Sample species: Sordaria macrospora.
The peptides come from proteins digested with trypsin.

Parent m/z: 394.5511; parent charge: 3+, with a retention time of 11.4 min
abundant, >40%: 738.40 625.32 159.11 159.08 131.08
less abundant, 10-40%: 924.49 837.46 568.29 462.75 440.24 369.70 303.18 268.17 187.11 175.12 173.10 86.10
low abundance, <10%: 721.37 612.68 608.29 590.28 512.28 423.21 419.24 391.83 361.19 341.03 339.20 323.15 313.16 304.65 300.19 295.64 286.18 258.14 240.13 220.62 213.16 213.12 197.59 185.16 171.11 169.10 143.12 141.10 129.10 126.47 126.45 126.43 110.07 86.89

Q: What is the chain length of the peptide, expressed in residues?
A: Its length is 11 residues.

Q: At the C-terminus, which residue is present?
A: Arginine, i.e. R.

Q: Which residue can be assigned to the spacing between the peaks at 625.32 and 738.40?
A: The peaks are 113.08 apart, matching leucine or isoleucine (L/I) with residue mass 113.08.

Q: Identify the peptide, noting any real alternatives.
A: SAVSVLGQHQR
Estimated probability: 0.99
Competing matches: none

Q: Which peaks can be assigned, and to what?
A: imm L/I at 86.10, imm H at 110.07, a2 at 131.08, int. AV-CO at 143.12, b2 at 159.08, int. VS-CO at 159.11, int. VS-H2O at 169.10, int. AV at 171.11, y1 at 175.12, int. VL-CO at 185.16, int. VS at 187.11, int. VL at 213.16, y3²⁺ at 220.62, b3-H2O at 240.13, b3 at 258.14, int. SVL at 300.19, y2 at 303.18, y5-NH3²⁺ at 304.65, y5²⁺ at 313.16, int. GQH at 323.15, y6-NH3²⁺ at 361.19, y6²⁺ at 369.70, y7²⁺ at 419.24, y3-NH3 at 423.21, y3 at 440.24, y8²⁺ at 462.75, y9²⁺ at 512.28, y4 at 568.29, y5-NH3 at 608.29, y5 at 625.32, y6-NH3 at 721.37, y6 at 738.40, y7 at 837.46, y8 at 924.49